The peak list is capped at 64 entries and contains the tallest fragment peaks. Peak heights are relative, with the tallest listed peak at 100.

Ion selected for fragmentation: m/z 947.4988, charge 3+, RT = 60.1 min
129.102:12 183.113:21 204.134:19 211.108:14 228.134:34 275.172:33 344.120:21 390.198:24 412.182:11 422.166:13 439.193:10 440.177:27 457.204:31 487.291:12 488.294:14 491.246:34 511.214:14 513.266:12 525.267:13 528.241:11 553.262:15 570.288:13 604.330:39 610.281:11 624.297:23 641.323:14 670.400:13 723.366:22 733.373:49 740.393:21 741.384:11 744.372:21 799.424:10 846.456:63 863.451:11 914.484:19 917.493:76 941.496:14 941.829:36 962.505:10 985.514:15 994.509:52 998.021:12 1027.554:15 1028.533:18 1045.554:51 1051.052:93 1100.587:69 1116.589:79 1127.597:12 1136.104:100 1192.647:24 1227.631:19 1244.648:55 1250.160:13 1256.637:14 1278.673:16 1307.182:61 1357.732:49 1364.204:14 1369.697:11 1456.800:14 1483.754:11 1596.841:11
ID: LNGGDIAVLC[Carbamidomethyl]QDKVLQAQALELTDAGK 99%
Modifications: carbamidomethylation on C10; From protein: Mitotic chromosome and X-chromosome-associated protein mix-1 (mix-1, Q09591); Residues: 1186-1212; Taxon: Caenorhabditis elegans; Measured neutral mass: 2839.475 Da
Ion assignments: 204.13 [y(2)] | 275.17 [y(3)] | 390.20 [y(4)] | 491.25 [y(5)] | 604.33 [y(6)] | 733.37 [y(7)] | 846.46 [y(8)] | 917.49 [y(9)] | 1045.55 [y(10)] | 1116.59 [y(11)] | 1244.65 [y(12)] | 1357.73 [y(13)] | 1456.80 [y(14)] | 994.51 [y(18)++] | 1051.05 [y(19)++] | 1100.59 [y(20)++] | 1136.10 [y(21)++] | 1192.65 [y(22)++] | 1250.16 [y(23)++] | 1278.67 [y(24)++] | 1307.18 [y(25)++] | 1364.20 [y(26)++] | 228.13 [b(2)] | 457.20 [b(5)] | 570.29 [b(6)] | 641.32 [b(7)] | 740.39 [b(8)] | 1483.75 [b(14)] | 1596.84 [b(15)] | 962.51 [b(18)++] | 998.02 [b(19)++] | 129.10 [y(1)-H2O] | 1028.53 [y(10)-NH3] | 1227.63 [y(12)-NH3] | 1127.60 [y(21)-NH3++] | 211.11 [b(2)-NH3] | 439.19 [b(5)-H2O] | 440.18 [b(5)-NH3] | 553.26 [b(6)-NH3] | 624.30 [b(7)-NH3] | 723.37 [b(8)-NH3] | 941.50 [p-H2O+++] | 941.83 [p-NH3+++] | 344.12 [NGGD internal]

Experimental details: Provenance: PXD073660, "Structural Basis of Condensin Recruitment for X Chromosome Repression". The analysed material came from Caenorhabditis elegans. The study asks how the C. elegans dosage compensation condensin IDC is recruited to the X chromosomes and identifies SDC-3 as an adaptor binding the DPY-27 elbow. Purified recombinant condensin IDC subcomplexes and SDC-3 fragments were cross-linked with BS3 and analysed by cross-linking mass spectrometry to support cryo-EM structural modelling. Experimental condition: treatment: BS3 cross-linking; dose: 0.5 mM BS3; extract: in-gel trypsin digest of cross-linked bands. Enzyme: trypsin. For these measurements the instrument was Orbitrap Ascend.